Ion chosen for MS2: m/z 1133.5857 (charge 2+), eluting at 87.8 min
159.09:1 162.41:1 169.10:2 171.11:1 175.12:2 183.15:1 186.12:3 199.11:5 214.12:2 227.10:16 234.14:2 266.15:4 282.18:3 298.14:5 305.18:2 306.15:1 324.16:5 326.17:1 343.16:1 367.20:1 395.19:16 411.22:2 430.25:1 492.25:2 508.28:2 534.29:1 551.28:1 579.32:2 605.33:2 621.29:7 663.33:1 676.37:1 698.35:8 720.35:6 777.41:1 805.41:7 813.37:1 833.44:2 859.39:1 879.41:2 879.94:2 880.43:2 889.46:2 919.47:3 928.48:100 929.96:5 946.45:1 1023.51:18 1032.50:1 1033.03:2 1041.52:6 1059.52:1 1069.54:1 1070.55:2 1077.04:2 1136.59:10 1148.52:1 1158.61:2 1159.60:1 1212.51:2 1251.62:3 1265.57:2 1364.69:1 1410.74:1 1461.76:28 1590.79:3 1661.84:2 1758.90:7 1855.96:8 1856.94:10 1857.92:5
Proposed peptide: LAPEPPAEPIDIPIDFTSSTR
Confidence in the match: almost certain, 99%
Could also be: none close
Calculated monoisotopic mass: 2265.1529 Da
Error: +1.8 ppm
Explained intensity: 80%
Labelled peaks:
169.10 → int(AP)
175.12 → y1
199.11 → int(PE-CO)
227.10 → int(PE)
266.15 → int(PPA)
282.18 → b3
298.14 → int(APE)
306.15 → int(PEP-H2O)
324.16 → int(PEP)
326.17 → int(PID)
395.19 → int(APEP)
411.22 → b4
492.25 → int(PEPPA)
508.28 → b5
551.28 → y5
605.33 → b6
621.29 → int(PEPPAE)
676.37 → b7
698.35 → y6
777.41 → a8
805.41 → b8
813.37 → y7
879.94 → y16++
919.47 → y17-H2O++
928.48 → y17++
1023.51 → y9
1041.52 → y19++
1077.04 → y20++
1136.59 → y10
1251.62 → y11
1364.69 → y12
1461.76 → y13
1590.79 → y14
1661.84 → y15
1758.90 → y16
1855.96 → y17

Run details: The analysed material came from Ectocarpus siliculosus. Proteolytic enzyme: trypsin. The instrument in this experiment was Q Exactive HF-X; ions were fragmented by HCD.